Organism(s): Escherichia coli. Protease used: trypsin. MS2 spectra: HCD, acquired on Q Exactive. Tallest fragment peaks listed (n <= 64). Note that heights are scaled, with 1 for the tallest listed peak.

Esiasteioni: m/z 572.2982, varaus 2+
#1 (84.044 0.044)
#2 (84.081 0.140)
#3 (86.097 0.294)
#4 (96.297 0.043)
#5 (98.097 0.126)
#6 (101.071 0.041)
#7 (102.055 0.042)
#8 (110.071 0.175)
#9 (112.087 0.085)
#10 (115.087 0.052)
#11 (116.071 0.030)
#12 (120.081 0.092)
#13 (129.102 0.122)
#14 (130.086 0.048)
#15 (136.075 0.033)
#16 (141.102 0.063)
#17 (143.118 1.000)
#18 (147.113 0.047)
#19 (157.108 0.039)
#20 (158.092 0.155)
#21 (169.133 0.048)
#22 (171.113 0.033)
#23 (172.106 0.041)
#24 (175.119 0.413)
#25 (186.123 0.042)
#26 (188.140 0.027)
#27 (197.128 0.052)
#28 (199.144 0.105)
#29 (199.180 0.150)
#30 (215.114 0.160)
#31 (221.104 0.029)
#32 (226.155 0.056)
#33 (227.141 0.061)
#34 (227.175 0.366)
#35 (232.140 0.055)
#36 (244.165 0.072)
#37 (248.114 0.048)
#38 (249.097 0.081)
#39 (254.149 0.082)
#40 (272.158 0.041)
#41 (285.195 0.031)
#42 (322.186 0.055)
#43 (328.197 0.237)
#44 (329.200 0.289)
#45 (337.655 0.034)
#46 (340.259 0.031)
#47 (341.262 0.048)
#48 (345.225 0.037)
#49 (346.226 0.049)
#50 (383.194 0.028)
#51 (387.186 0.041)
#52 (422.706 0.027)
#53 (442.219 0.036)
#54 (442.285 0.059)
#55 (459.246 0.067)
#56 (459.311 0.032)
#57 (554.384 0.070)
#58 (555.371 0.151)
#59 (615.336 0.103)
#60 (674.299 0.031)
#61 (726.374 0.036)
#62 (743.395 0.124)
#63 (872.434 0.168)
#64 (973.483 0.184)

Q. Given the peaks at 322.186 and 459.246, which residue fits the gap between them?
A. Here the gap is 137.060, a match for histidine (H) with its residue mass of 137.059.

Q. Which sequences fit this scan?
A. {"(+57.02)-ITEQGVHFR": 0.90}

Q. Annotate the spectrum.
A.
m/z 143.118: a1
m/z 175.119: y1
m/z 86.097: immonium L/I
m/z 973.483: y8
m/z 110.071: immonium H
m/z 872.434: y7
m/z 158.092: y1-NH3
m/z 743.395: y6
m/z 615.336: y5
m/z 120.081: immonium F
m/z 112.087: immonium R-NH3
m/z 254.149: b2-H2O
m/z 244.165: a2
m/z 459.246: y3
m/z 322.186: y2
m/z 84.044: immonium E-H2O
m/z 102.055: immonium E
m/z 101.071: immonium Q
m/z 272.158: b2
m/z 157.108: y1-H2O
m/z 726.374: y6-NH3
m/z 442.219: y3-NH3
m/z 171.113: b1
m/z 383.194: b3-H2O

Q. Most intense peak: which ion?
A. m/z 143.118 is a1: the first residue (I), charge 1+, minus CO.

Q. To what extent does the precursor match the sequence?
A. Calc. m/z 572.2989, error -1.2 ppm.

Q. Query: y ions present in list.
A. y1, y2, y3, y5, y6, y7 and y8.

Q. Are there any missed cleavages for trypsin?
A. Zero missed sites.